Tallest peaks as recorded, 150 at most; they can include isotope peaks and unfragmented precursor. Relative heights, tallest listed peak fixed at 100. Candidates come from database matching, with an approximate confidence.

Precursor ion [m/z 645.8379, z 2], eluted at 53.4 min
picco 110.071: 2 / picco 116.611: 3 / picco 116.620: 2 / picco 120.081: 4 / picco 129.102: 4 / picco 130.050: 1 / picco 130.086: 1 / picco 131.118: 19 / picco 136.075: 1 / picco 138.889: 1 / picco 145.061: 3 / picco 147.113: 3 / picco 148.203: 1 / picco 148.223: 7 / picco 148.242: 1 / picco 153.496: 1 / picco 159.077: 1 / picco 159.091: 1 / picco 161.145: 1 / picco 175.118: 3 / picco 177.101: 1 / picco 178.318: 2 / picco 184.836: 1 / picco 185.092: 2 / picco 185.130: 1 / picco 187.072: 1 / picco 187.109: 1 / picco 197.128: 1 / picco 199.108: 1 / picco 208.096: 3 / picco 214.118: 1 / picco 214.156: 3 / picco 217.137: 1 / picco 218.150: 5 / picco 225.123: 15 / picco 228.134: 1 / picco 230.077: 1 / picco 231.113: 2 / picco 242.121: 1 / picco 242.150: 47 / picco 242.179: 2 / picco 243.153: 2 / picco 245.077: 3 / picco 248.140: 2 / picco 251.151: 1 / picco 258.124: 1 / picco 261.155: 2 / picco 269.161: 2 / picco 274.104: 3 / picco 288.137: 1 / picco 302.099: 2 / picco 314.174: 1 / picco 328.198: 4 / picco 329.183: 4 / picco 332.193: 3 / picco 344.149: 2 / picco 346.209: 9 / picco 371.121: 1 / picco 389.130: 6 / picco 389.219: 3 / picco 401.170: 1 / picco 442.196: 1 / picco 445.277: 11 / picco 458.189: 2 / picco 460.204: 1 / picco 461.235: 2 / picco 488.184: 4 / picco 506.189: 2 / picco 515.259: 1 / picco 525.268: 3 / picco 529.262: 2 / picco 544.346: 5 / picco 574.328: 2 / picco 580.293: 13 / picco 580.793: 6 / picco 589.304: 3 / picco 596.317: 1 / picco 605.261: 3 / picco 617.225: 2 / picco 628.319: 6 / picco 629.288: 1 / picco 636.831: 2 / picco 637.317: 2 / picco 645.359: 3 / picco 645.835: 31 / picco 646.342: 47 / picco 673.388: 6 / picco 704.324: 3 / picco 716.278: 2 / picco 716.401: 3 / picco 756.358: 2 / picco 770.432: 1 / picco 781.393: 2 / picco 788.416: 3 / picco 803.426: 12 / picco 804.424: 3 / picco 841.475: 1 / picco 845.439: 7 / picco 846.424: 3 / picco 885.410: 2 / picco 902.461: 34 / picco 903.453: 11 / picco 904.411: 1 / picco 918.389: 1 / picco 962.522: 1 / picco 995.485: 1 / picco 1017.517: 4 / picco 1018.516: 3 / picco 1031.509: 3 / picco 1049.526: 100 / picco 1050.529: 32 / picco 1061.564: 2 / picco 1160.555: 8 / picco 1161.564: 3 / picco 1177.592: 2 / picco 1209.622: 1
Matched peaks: F immonium at 120.081; y1-H2O at 129.102; y1-NH3 at 130.086; y1 at 147.113; a2 at 214.156; y2 at 218.150; b2-NH3 at 225.123; internal VQ at 228.134; internal GGD at 230.077; b2 at 242.150; b2 M+1 at 243.153; internal DE at 245.077; internal GDE at 302.099; y3-H2O at 328.198; y3-NH3 at 329.183; y3 at 346.209; b3 at 389.219; internal GDEV at 401.170; y4 at 445.277; y10++ at 525.268; y5 at 544.346; y11-H2O++ at 580.293; y11-H2O++ M+1 at 580.793; parent-H2O++ at 636.831; parent++ at 645.835; parent++ M+1 at 646.342; y6 at 673.388; y7 at 788.416; y8 at 845.439; y9 at 902.461; y10-H2O at 1031.509; y10 at 1049.526; y10 M+1 at 1050.529; y11-NH3 at 1160.555; y11-NH3 M+1 at 1161.564; y11 at 1177.592
ID: IQFGGDEVVQAK (high, 99%)
Mods: none
Calculated mass: 1289.6616 Da

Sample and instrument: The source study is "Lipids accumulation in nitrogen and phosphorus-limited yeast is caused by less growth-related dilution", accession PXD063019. The study's record names Yarrowia lipolytica and Rhodotorula toruloides. Sample conditions: strain: IFO0880; material: cells; method: label-free data-dependent acquisition, Orbitrap Fusion Lumos. Enzyme: trypsin. The technique used to fragment the peptides was HCD.